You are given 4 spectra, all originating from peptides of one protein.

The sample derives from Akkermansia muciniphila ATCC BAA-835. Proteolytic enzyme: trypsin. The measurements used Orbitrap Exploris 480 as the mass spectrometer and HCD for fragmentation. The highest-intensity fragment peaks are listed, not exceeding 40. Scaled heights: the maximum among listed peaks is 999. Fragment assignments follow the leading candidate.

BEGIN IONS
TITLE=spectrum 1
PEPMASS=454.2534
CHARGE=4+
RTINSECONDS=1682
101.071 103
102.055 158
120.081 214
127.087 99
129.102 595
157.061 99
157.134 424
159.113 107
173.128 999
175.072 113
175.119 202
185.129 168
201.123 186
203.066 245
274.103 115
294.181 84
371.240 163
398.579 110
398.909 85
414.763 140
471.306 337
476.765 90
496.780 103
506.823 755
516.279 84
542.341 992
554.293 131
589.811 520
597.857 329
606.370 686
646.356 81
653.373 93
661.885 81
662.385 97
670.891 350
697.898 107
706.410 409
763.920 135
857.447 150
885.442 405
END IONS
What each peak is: y1 +R = 175.119, y6 2+ = 414.763, y7 2+ +L = 471.306, y8 2+ +A = 506.823, y9 2+ +A = 542.341, y10 2+ +Q = 606.370, y11 2+ +E = 670.891, y12 2+ +A = 706.410, y13 2+ +D = 763.920, b2 +SL = 201.123, y10-NH3 2+ = 597.857, y11-H2O 2+ = 661.885, y12-NH3 2+ = 697.898, a2 = 173.128, internal AL-CO = 157.134, internal SD-CO = 175.072, internal AL = 185.129, internal SD = 203.066, internal SDA = 274.103, imm Q = 101.071, imm E = 102.055, y11-H2O 2+ 13C = 662.385
Proposed sequence: SLSDAEQAALQRLQKR
How sure: 0.99
Runners-up: none found

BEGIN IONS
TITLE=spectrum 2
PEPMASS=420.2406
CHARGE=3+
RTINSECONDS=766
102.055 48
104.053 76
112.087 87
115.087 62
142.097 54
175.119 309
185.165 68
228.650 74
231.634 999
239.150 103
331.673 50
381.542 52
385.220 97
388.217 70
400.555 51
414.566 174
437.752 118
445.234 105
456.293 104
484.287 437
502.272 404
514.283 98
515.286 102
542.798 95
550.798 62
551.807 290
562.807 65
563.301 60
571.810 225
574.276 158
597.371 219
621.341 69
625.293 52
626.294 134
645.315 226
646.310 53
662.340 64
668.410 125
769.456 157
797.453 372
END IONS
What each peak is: y1 +R = 175.119, y3 2+ +MR = 231.634, y5 +AE = 662.340, y5 2+ = 331.673, y6 2+ +I = 388.217, y7 2+ +V = 437.752, y8 2+ +E = 502.272, b3 +VRE = 385.220, b4 +V = 484.287, b5 +I = 597.371, b6 +A = 668.410, b7 +E = 797.453, b9 2+ +MR = 542.798, y3-NH3 = 445.234, y4-NH3 = 574.276, y5-NH3 = 645.315, y9-NH3 2+ = 571.810, b2-NH3 = 239.150, a4 = 456.293, a7 = 769.456, p-NH3 3+ = 414.566, imm E = 102.055, imm M = 104.053, imm R-NH3 = 112.087
Proposed sequence: VREVIAEMRR
How sure: 0.99
Runners-up: none found

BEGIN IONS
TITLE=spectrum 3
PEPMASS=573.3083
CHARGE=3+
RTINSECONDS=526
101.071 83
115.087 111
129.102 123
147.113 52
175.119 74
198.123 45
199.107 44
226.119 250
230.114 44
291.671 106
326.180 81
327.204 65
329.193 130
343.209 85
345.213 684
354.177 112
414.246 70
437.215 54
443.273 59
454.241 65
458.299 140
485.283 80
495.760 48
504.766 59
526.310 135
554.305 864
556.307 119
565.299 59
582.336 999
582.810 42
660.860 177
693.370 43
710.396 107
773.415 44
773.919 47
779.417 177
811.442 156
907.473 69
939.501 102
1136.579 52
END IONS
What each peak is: y1 +R = 175.119, y3 +PA = 343.209, y4 +A = 414.246, y5 +A = 485.283, y6 +P = 582.336, y6 2+ = 291.671, y7 +Q = 710.396, y8 +T = 811.442, y9 +Q = 939.501, y11 2+ +PQ = 582.810, b3 +RAT = 329.193, b5 +PQ = 554.305, b6 2+ +P = 326.180, b7 +Q = 779.417, b8 +Q = 907.473, b8 2+ = 454.241, b9 2+ +T = 504.766, b10 +Q = 1136.579, y7-NH3 = 693.370, b9-H2O 2+ = 495.760, a5 = 526.310, internal PQ-CO = 198.123, internal TP = 199.107, internal PQ = 226.119, internal QT = 230.114, internal QPQ = 354.177, imm Q = 101.071
Proposed sequence: RATPQPQQTQPAAPAR
How sure: 0.99
Runners-up: none found

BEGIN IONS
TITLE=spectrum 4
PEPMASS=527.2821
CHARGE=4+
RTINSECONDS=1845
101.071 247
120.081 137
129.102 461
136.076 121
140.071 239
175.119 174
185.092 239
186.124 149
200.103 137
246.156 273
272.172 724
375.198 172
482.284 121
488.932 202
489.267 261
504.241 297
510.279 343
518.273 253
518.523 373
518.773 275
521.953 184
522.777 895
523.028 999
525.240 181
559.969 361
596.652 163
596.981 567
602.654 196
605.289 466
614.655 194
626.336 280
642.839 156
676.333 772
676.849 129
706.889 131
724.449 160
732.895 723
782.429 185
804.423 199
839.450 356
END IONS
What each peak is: y1 +R = 175.119, y2 +A = 246.156, y3 +E = 375.198, y4 +E = 504.241, y5 +T = 605.289, y6 +A = 676.333, y7 +K = 804.423, y12 2+ = 732.895, y12 3+ = 488.932, y13 2+ +V = 782.429, y13 3+ = 521.953, y14 2+ +N = 839.450, y14 3+ = 559.969, y15 3+ +Q = 602.654, y16 3+ +A = 626.336, b5-H2O = 525.240, b11-H2O 2+ = 642.839, b12-H2O 2+ = 706.889, a1 = 101.071, p-H2O 4+ = 522.777, p-NH3 4+ = 523.028, internal AQ = 200.103, imm Y = 136.076, y12 3+ 13C = 489.267
Proposed sequence: QTAQNVLERYVKATEEAR
How sure: 0.99
Runners-up: none found

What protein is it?
Uncharacterized protein (Amuc_0715, B2UQ17).

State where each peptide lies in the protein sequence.
VREVIAEMRR (60-69), RATPQPQQTQPAAPAR (69-84), QTAQNVLERYVKATEEAR (121-138), SLSDAEQAALQRLQKR (143-158).

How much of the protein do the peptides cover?
59 of 213 residues; coverage 28%.